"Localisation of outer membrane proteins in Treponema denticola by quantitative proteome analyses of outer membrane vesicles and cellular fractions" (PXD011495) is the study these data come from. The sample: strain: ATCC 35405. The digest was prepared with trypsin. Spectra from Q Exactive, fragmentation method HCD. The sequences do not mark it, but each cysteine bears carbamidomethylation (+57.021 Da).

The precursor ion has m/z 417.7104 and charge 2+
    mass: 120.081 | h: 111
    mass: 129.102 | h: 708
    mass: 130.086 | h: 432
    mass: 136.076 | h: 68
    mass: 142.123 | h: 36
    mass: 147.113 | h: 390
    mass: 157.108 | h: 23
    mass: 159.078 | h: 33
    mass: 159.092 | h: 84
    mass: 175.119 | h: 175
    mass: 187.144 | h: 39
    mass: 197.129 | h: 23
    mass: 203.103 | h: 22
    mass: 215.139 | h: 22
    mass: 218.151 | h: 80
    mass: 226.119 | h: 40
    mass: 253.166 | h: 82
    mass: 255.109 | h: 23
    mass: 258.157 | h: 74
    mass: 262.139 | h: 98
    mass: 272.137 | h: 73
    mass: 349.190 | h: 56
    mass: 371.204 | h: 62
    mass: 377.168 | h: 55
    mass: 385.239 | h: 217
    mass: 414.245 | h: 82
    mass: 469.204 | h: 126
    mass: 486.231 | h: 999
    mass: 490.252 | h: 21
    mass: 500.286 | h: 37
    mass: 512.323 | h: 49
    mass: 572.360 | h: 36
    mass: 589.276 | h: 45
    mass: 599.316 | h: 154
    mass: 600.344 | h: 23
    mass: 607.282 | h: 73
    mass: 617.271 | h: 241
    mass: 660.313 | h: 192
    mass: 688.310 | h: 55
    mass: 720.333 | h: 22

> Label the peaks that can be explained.
| m/z | ion |
|---|---|
| 147.11 | y1 +K |
| 218.15 | y2 +A |
| 349.19 | y3 +M |
| 272.14 | b2 +RD |
| 371.20 | b3 +V |
| 486.23 | b4 +D |
| 617.27 | b5 +M |
| 688.31 | b6 +A |
| 129.10 | y1-H2O |
| 130.09 | y1-NH3 |
| 255.11 | b2-NH3 |
| 469.20 | b4-NH3 |
| 589.28 | a5 |
| 660.31 | a6 |

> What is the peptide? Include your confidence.
  RDVDMAK | 98%

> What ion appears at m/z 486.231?
m/z 486.231 = b4; the first 4 residues (RDVD), charge 1+.

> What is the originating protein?
Flagellin (TDE_1004, Q73NZ6), residues 246 to 252.

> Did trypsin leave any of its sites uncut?
1 missed: after R1.